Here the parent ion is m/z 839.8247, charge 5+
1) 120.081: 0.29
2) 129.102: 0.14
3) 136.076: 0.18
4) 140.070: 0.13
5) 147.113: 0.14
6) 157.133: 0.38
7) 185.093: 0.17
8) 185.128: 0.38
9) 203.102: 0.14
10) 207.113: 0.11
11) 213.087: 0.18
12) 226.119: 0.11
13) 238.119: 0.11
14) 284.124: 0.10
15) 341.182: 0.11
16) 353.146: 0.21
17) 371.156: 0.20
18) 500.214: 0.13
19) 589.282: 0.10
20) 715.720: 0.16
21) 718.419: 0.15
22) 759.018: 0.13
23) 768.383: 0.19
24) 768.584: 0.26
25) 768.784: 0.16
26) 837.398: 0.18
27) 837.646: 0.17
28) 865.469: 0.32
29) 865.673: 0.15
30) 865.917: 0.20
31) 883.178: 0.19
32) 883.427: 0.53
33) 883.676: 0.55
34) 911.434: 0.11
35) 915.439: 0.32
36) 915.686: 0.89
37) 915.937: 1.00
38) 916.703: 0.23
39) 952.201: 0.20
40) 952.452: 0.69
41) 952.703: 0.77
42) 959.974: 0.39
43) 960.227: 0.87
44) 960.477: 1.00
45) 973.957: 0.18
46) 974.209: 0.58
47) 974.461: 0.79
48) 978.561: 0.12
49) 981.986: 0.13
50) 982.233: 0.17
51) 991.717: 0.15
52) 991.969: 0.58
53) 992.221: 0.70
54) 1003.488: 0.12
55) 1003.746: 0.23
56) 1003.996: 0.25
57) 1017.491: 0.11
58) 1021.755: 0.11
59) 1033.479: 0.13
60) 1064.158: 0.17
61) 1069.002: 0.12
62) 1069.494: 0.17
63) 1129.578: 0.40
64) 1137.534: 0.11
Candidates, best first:
* IASSPQESMLSRPDFSMADARFQYPAYGLLFADKASVK, uncertain, 60%
* anything else, uncertain, 40%
Measured neutral mass: 4194.087 Da
Ions assigned: b2 at 185.128 | a2 at 157.133 | y8 at 865.469 | imm F at 120.081 | imm Y at 136.076 | y19³⁺ at 715.720 | y1-H2O at 129.102 | y1 at 147.113 | y9 at 978.561 | b4-H2O at 341.182

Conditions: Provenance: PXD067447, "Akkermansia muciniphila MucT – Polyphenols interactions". Derived from Akkermansia muciniphila ATCC BAA-835. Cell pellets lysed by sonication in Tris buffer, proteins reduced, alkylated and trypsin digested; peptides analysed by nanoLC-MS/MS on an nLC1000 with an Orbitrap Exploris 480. Conditions of this sample: strain: MucT (ATCC BAA-835); material: cells; medium: basal medium; treatment: vehicle control; time: 21 h. Proteins were proteolysed with trypsin. Mass spectrometer Orbitrap Exploris 480, fragmentation HCD.